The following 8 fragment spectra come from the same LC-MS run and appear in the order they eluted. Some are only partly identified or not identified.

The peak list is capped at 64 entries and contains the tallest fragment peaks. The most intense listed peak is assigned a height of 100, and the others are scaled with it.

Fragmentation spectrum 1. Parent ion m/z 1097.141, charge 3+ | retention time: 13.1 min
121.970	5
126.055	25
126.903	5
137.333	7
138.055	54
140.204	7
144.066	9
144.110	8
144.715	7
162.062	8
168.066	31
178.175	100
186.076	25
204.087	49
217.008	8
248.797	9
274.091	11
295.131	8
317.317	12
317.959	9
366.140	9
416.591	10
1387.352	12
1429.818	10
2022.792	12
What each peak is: nothing assigned
Candidate: unidentified

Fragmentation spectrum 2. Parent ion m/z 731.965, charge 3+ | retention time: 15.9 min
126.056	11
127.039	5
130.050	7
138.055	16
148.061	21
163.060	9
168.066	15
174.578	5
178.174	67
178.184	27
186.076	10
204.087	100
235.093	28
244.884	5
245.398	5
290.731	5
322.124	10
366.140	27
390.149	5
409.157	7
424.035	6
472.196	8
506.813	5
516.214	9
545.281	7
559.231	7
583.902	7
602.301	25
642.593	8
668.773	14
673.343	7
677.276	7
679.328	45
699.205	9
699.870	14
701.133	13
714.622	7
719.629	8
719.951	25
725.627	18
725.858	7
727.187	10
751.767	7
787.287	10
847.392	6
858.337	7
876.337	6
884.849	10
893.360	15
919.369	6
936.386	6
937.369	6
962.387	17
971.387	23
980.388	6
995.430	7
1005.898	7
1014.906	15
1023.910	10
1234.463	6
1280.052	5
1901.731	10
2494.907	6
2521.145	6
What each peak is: y1 148.06; y2 235.09; y3 322.12; y4 409.16; y9 858.34; b14(2+) 668.77; b19(2+) 893.36; b21(2+) 980.39; b22(2+) 1023.91; y1-H2O 130.05; b10-H2O(2+) 472.20; b12-H2O(2+) 559.23; b19-NH3(2+) 884.85; b21-H2O(2+) 971.39; b22-H2O(2+) 1014.91
Candidate: REDGGGSNSTSSNSTSSSSSSSE [toss-up, 60%]

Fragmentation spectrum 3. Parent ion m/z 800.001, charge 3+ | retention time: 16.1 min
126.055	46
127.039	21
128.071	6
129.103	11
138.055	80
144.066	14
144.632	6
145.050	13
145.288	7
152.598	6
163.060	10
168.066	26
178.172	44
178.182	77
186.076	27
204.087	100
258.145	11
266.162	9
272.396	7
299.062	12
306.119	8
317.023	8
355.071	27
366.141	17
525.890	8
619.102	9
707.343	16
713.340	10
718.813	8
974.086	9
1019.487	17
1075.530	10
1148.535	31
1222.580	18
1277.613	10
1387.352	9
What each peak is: nothing assigned
Candidate: no reliable match

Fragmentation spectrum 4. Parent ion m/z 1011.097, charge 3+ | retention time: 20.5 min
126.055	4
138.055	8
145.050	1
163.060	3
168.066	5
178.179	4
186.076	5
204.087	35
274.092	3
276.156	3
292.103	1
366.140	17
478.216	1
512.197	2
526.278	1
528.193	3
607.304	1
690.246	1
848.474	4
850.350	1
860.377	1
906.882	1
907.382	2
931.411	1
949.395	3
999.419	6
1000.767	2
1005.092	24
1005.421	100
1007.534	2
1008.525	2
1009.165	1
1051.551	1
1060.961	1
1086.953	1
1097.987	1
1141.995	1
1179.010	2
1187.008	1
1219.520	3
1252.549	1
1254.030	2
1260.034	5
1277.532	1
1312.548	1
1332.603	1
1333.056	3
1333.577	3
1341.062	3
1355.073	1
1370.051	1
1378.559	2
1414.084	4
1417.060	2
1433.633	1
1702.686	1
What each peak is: y2 276.16; y4 478.22; y8 860.38; y9 931.41; y12 1219.52; y13 1332.60; y14 1433.63; y22(2+) 1142.00; y24(2+) 1254.03; y26(2+) 1355.07; y27(3+) 949.40; b16(2+) 850.35; b17(2+) 906.88; b25(2+) 1277.53; b27(2+) 1378.56; b26-NH3(2+) 1312.55; b27-NH3(2+) 1370.05; p-H2O(3+) 1005.09; p-NH3(3+) 1005.42; b17(2+) 13C 907.38
Candidate: QGHSDSHYSSHSSSNTLSSNASSAHSDEK [very likely, 90%]
Chemical formula: C119H179N41O53; Intensity explained: 52%; Cleavages seen: 11 of 28; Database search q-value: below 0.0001

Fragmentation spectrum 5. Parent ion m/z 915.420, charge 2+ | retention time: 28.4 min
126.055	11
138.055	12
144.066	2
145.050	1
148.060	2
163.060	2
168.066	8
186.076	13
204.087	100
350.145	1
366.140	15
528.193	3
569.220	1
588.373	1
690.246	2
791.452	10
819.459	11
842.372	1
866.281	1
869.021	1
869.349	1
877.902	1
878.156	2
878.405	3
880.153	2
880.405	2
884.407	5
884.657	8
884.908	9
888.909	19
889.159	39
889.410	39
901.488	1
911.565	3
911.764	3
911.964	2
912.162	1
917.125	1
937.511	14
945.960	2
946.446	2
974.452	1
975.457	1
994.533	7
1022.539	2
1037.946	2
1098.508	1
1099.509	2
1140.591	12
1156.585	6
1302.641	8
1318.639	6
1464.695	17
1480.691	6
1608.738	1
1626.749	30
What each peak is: nothing assigned
Candidate: no confident match

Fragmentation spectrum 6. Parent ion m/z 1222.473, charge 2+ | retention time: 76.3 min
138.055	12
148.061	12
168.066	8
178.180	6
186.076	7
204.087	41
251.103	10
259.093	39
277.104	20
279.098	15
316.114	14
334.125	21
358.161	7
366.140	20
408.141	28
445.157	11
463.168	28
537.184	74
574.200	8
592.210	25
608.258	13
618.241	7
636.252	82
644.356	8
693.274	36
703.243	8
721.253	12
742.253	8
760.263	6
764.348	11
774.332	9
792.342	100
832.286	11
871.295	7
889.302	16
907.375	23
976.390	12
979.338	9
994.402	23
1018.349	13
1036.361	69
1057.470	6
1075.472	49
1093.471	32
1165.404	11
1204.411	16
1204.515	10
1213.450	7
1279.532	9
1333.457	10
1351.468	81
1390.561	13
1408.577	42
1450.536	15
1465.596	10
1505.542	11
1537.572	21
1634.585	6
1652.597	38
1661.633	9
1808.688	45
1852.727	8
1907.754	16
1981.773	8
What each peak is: nothing assigned
Candidate: none found

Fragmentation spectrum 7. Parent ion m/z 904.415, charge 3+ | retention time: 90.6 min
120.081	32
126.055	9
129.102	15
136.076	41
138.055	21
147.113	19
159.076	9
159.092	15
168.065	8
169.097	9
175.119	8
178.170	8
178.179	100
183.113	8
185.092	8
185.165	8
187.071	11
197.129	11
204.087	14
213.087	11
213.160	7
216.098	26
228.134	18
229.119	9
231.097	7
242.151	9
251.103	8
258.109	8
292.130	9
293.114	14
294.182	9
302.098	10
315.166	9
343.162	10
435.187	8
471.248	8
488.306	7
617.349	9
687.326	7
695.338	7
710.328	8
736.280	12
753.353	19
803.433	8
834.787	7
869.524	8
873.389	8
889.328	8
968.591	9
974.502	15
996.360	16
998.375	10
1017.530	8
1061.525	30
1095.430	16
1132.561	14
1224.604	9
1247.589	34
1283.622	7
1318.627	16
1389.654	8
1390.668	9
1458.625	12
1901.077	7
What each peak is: nothing assigned
Candidate: no peptide assigned

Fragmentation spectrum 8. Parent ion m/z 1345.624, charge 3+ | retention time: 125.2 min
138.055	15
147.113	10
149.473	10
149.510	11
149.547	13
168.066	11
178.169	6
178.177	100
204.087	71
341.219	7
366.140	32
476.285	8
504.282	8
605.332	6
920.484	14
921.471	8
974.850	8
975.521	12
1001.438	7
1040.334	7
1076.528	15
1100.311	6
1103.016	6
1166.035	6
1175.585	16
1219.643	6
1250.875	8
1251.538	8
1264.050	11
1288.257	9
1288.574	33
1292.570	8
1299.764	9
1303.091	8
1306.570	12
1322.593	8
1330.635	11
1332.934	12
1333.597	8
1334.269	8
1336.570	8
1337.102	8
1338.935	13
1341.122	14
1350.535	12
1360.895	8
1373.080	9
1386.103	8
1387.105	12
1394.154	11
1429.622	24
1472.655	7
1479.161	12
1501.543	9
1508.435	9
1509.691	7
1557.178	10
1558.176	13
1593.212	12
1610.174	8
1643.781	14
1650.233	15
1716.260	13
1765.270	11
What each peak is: nothing assigned
Candidate: no peptide assigned

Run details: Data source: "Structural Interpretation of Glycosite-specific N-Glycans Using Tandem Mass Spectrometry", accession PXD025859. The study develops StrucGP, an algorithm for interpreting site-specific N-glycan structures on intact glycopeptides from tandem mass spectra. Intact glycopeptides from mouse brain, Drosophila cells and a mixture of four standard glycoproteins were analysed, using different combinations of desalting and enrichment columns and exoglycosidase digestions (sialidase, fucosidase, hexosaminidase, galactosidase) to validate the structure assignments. Recorded for this sample: organism: Mus musculus; material: brain; treatment: untreated; extract: MAX glycopeptide enrichment. Digestion enzyme: trypsin. Tandem mass spectra were obtained on Orbitrap Fusion Lumos by means of HCD fragmentation.